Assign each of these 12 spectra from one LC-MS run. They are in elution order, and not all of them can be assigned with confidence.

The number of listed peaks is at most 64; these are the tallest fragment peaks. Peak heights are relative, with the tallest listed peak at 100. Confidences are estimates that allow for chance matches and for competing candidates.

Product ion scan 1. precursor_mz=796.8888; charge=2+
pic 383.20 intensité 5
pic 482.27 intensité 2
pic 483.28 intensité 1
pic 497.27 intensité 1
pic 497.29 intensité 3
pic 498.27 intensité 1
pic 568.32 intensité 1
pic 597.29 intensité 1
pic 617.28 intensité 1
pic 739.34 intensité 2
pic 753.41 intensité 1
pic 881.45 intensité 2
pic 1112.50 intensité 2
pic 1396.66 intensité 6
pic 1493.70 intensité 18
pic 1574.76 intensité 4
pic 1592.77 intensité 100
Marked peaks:
| m/z | ion |
|---|---|
| 1396.66 | y12 |
| 1493.70 | y13 |
| 383.20 | b3 |
| 482.27 | b4 |
| 597.29 | b5 |
Plausible peptides:
  VPWVDDNGTVQVNK + a sodium ion in place of a proton (+21.982 Da) (site open) (tentative)

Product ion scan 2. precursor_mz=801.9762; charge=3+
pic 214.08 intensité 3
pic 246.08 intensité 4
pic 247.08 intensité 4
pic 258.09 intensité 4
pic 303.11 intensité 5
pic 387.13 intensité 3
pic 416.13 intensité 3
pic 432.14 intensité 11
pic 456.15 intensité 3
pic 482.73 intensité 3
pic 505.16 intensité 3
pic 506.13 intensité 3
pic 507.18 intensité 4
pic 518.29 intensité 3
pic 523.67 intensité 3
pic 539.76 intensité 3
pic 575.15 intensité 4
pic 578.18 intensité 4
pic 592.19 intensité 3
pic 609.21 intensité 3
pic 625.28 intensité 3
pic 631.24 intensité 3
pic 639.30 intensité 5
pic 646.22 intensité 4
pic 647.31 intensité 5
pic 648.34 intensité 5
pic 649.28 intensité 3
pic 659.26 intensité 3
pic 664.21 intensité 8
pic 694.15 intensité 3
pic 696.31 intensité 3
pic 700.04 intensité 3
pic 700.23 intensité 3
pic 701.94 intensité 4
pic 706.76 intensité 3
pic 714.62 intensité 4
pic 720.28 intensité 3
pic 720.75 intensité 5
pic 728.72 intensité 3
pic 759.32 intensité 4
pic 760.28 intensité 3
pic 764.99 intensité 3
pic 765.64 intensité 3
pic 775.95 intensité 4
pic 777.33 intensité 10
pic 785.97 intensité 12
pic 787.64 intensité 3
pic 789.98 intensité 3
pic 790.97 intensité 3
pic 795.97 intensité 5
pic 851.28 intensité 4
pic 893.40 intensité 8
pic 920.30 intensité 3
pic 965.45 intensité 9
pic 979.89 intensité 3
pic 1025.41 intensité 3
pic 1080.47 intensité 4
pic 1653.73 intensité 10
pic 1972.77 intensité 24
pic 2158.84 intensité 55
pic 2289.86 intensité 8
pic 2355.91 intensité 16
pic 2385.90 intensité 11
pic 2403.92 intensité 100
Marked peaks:
| m/z | ion |
|---|---|
| 518.29 | y4 |
| 893.40 | y7 |
| 777.33 | y14^2 |
| 1972.77 | y17 |
| 2158.84 | y19 |
| 720.28 | y19^3 |
| 2289.86 | y20 |
| 592.19 | b5 |
| 851.28 | b7 |
| 696.31 | y12-H2O^2 |
| 920.30 | b8-H2O |
| 795.97 | p-H2O^3 |
| 2403.92 | p |
| 505.16 | int. MDEE |
Plausible peptides:
  [Carbamidomethyl]-GMGEC[Carbamidomethyl]C[Carbamidomethyl]VSGC[Carbamidomethyl]GDIAMDEENKK (speculative)

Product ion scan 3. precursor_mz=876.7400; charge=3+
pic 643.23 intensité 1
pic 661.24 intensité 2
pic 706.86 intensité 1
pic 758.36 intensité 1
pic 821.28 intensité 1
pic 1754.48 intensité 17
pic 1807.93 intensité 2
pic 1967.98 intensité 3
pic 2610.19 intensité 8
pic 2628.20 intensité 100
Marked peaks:
| m/z | ion |
|---|---|
| 706.86 | y14^2 |
| 1807.93 | y18 |
| 1967.98 | y19 |
| 661.24 | b5 |
| 821.28 | b6 |
| 643.23 | b5-H2O |
| 2628.20 | p |
Plausible peptides:
  [Carbamyl]-EVEEMC[Carbamidomethyl]PVAQGVHHGAAPIPEEAK (speculative)

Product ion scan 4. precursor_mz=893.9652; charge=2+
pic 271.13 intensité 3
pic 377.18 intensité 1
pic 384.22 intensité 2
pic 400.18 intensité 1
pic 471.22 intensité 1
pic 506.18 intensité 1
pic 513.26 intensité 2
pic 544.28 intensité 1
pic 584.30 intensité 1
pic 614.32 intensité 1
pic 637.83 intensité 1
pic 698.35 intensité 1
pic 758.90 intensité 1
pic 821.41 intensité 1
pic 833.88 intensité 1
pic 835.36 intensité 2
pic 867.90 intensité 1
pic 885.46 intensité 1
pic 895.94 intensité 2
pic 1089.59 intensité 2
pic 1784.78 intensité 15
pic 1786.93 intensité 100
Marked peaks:
| m/z | ion |
|---|---|
| 1089.59 | y10 |
| 637.83 | y12^2 |
| 758.90 | y14^2 |
| 271.13 | b3 |
| 384.22 | b4 |
| 513.26 | b5 |
| 584.30 | b6 |
| 698.35 | b7 |
| 885.46 | p-NH3^2 |
| 1786.93 | p |
Plausible peptides:
  GNVIQ[Deamidated]ANPGFKPSSEIK (good)
Bond coverage: 5 of 16

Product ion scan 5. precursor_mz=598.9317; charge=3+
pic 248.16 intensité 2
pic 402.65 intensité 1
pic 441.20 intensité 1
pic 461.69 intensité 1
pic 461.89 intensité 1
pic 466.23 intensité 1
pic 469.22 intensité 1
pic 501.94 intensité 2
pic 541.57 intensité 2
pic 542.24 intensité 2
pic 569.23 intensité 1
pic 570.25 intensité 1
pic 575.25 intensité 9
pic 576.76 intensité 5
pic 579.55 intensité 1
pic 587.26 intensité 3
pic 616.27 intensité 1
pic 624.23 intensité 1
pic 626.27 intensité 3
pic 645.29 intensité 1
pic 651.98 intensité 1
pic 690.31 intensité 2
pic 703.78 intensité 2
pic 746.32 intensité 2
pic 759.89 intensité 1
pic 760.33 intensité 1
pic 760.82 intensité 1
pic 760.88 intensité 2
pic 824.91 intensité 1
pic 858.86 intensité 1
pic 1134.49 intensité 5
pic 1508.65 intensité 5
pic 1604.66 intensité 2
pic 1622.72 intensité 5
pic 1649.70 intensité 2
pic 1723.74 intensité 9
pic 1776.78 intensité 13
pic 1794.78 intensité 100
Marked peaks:
| m/z | ion |
|---|---|
| 248.16 | y2 |
| 690.31 | y12^2 |
| 1508.65 | y13 |
| 1622.72 | y14 |
| 541.57 | y14^3 |
| 1723.74 | y15 |
| 746.32 | y13-NH3^2 |
| 1604.66 | y14-H2O |
| 1794.78 | p |
Plausible peptides:
  ATNELDPNGPC[Carbamidomethyl]QVITK and a calcium ion in place of two protons (+37.947 Da), position not fixed by the fragments (tentative)

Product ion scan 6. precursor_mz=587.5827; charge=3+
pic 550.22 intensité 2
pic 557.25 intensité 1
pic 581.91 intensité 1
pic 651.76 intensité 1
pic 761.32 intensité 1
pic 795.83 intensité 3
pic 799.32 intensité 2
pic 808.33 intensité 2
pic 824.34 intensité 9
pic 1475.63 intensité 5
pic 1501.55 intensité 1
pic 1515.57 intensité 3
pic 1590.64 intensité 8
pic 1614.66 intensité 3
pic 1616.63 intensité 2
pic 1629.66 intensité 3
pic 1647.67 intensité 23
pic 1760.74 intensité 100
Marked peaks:
| m/z | ion |
|---|---|
| 1475.63 | y12 |
| 1590.64 | y13 |
| 795.83 | y13^2 |
| 1647.67 | y14 |
| 824.34 | y14^2 |
| 1515.57 | b13 |
| 1614.66 | b14 |
| 1629.66 | y14-H2O |
| 581.91 | p-NH3^3 |
| 1760.74 | p |
Plausible peptides:
  IGDNFSNDC[Carbamidomethyl]NIQVVK plus a calcium ion in place of two protons (+37.947 Da), site not determined (tentative)

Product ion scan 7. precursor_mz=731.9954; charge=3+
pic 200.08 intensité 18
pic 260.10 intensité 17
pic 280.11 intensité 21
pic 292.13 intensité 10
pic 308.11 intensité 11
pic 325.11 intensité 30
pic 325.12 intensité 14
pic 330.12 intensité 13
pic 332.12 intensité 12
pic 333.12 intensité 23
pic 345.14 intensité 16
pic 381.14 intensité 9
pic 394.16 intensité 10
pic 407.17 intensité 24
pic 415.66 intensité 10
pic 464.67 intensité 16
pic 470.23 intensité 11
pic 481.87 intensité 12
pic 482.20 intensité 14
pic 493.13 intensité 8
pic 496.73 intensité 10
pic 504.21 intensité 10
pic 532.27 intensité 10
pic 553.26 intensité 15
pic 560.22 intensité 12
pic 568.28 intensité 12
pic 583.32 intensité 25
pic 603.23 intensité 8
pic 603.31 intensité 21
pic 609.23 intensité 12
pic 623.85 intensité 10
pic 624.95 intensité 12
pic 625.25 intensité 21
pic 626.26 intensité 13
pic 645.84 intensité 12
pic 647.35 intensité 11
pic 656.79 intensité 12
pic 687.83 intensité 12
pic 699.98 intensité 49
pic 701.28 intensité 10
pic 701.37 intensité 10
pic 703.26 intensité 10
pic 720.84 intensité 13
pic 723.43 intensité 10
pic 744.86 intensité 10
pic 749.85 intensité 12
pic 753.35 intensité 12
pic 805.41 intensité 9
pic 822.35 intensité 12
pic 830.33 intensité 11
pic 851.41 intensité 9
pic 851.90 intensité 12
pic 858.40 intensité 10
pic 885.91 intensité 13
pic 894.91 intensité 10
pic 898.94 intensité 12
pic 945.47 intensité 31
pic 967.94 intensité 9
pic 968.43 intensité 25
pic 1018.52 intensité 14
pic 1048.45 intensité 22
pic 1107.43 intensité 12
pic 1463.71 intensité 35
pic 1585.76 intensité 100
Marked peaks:
| m/z | ion |
|---|---|
| 470.23 | y4 |
| 583.32 | y5 |
| 945.47 | y8 |
| 687.83 | y13^2 |
| 744.86 | y14^2 |
| 1585.76 | y15 |
| 967.94 | y18^2 |
| 260.10 | b2 |
| 407.17 | b3 |
| 609.23 | b5 |
| 1107.43 | b10 |
| 885.91 | y17-NH3^2 |
Plausible peptides:
  VC[Carbamidomethyl]FSDPNQ[Deamidated]GTAAAQYIGEHK (fair)
  VC[Carbamidomethyl]FSDPN[Deamidated]QGTAAAQYIGEHK (speculative)
These differ only in where the modification sits.

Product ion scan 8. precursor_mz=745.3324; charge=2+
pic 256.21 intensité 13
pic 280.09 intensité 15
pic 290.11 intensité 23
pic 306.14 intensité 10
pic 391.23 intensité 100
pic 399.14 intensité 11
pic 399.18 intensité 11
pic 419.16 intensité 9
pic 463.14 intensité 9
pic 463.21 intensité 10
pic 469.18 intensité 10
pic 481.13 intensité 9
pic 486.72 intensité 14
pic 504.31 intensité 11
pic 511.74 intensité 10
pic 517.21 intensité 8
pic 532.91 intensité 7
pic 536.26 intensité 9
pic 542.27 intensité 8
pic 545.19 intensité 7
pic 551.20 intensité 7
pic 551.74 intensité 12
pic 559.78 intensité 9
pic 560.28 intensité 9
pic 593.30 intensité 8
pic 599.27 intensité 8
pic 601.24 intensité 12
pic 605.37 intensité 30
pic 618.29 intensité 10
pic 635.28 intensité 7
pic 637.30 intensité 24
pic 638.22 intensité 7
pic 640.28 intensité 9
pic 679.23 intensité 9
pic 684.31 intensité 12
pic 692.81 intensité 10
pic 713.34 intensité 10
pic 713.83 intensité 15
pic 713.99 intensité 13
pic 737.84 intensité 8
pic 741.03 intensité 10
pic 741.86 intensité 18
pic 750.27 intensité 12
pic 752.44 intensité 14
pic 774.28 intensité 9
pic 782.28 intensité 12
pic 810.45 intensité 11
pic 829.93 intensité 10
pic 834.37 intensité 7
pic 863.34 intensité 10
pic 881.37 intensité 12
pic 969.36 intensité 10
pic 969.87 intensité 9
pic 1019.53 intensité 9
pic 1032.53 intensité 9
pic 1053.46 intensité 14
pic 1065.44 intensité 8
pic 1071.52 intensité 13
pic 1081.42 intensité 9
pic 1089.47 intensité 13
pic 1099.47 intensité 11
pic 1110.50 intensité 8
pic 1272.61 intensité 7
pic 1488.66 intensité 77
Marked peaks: nothing assigned
Plausible peptides: none found

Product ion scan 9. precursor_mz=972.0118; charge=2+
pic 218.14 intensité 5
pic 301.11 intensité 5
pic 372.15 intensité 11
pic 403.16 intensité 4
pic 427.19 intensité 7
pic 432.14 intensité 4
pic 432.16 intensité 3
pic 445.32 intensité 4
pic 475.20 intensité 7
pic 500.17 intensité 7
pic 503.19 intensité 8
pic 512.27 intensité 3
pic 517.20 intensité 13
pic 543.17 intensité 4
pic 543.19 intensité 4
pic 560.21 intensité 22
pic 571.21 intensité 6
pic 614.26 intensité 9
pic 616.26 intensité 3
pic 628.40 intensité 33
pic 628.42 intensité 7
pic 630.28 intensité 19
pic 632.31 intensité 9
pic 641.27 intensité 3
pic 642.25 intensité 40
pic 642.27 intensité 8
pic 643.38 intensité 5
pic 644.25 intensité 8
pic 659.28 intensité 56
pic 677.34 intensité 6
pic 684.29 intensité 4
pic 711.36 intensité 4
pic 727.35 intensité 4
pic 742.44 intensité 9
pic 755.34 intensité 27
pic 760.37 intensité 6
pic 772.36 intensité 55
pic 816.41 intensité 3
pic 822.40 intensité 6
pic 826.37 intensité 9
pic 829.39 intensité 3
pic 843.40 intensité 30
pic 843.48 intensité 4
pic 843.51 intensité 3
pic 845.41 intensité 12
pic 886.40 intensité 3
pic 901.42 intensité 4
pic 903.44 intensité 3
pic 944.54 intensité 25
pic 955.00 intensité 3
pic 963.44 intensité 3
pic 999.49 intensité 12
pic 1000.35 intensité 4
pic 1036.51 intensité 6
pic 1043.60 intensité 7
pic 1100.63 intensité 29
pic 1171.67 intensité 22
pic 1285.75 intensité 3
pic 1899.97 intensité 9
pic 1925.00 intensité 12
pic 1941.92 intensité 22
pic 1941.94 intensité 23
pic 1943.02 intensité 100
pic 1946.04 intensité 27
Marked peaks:
| m/z | ion |
|---|---|
| 628.40 | y6 |
| 742.44 | y7 |
| 843.48 | y8 |
| 944.54 | y9 |
| 1043.60 | y10 |
| 1100.63 | y11 |
| 301.11 | b3 |
| 843.40 | b8 |
| 999.49 | b10 |
| 826.37 | b8-NH3 |
| 1943.02 | p |
Plausible peptides:
  ANDLGVIC[Carbamidomethyl]GVTTNPSLIAK (fair)

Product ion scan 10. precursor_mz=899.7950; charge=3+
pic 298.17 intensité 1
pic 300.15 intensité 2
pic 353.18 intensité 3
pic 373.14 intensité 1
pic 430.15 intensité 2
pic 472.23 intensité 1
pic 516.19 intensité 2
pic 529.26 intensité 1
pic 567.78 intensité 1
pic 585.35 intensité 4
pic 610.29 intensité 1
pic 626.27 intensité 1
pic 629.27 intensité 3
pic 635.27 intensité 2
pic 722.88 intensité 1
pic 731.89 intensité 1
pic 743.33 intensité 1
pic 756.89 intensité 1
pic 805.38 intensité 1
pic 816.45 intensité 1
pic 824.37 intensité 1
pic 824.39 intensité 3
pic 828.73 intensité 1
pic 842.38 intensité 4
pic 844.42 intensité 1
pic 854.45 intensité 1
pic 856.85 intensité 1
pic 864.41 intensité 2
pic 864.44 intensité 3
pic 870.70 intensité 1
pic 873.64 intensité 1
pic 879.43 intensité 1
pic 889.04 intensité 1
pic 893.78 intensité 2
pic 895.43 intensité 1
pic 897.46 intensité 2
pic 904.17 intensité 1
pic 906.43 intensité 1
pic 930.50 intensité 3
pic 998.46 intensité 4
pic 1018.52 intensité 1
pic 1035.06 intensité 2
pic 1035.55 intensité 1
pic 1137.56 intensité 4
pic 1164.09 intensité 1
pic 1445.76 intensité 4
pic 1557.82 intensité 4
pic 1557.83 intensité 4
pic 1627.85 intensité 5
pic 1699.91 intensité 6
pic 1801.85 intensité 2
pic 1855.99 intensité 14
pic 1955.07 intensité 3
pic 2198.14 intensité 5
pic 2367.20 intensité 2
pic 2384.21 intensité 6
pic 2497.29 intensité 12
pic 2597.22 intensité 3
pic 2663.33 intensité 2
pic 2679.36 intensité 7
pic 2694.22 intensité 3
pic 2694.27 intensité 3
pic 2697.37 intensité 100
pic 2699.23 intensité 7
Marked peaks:
| m/z | ion |
|---|---|
| 906.43 | y8 |
| 722.88 | y13^2 |
| 1557.83 | y14 |
| 1699.91 | y16 |
| 1855.99 | y18 |
| 1955.07 | y19 |
| 1035.06 | y20^2 |
| 2198.14 | y21 |
| 1164.09 | y22^2 |
| 2384.21 | y23 |
| 2497.29 | y24 |
| 629.27 | b6 |
| 743.33 | b7 |
| 842.38 | b8 |
| 998.46 | b10 |
| 2367.20 | y23-NH3 |
| 353.18 | b4-H2O |
| 824.37 | b8-H2O |
| 893.78 | p-H2O^3 |
| 2697.37 | p |
Plausible peptides:
  EALGEENVGVAALPTINIGGKDC[Carbamidomethyl]Q[Deamidated]LK (fair)
  EALGEENVGVAALPTIN[Deamidated]IGGKDC[Carbamidomethyl]QLK (speculative)
These differ only in where the modification sits.

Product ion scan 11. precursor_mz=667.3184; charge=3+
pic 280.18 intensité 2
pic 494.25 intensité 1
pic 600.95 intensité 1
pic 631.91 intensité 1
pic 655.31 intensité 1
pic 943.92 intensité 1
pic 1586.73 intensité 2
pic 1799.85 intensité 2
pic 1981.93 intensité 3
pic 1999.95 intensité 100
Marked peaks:
| m/z | ion |
|---|---|
| 494.25 | y9^2 |
| 1586.73 | y14 |
| 1799.85 | y16 |
| 1999.95 | p |
Plausible peptides:
  LSNVVEFSVPLNGC[Carbamidomethyl]GTIR and a calcium ion in place of two protons (+37.947 Da), position not fixed by the fragments (speculative)

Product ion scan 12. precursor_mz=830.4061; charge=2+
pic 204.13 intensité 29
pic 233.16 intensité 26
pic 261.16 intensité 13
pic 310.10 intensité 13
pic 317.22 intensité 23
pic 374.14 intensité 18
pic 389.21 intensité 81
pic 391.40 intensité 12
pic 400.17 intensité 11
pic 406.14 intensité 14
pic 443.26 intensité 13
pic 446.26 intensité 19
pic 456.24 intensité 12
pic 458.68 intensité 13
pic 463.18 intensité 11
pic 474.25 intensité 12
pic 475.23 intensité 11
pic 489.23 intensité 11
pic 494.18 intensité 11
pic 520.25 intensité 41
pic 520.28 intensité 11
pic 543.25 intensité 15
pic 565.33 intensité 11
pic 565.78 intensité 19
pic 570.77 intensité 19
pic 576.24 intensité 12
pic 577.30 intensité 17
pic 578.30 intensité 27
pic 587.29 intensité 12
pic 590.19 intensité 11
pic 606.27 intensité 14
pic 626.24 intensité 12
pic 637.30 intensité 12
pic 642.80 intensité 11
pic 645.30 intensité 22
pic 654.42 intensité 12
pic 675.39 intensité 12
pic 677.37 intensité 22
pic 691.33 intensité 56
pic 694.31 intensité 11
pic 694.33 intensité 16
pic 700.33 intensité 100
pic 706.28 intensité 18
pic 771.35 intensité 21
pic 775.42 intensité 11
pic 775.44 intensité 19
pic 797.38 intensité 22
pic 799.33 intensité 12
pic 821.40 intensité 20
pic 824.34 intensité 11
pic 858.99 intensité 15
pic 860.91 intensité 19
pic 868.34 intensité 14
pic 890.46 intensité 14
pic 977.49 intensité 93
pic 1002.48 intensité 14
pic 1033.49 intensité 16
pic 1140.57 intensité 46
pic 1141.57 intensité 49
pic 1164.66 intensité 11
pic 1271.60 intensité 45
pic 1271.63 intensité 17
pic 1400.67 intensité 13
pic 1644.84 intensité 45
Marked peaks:
| m/z | ion |
|---|---|
| 204.13 | y2 |
| 446.26 | y4 |
| 577.30 | y5 |
| 775.44 | y7 |
| 890.46 | y8 |
| 977.49 | y9 |
| 1140.57 | y10 |
| 570.77 | y10^2 |
| 1271.60 | y11 |
| 700.33 | y12^2 |
| 261.16 | b2 |
| 389.21 | b3 |
| 520.25 | b4 |
| 691.33 | y12-H2O^2 |
| 868.34 | b7-NH3 |
| 233.16 | a2 |
| 821.40 | p-H2O^2 |
| 1141.57 | y10 isotope |
Plausible peptides:
  FIQMYSDVVME[Methyl]VGK (tentative)

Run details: Protease for the digest: trypsin.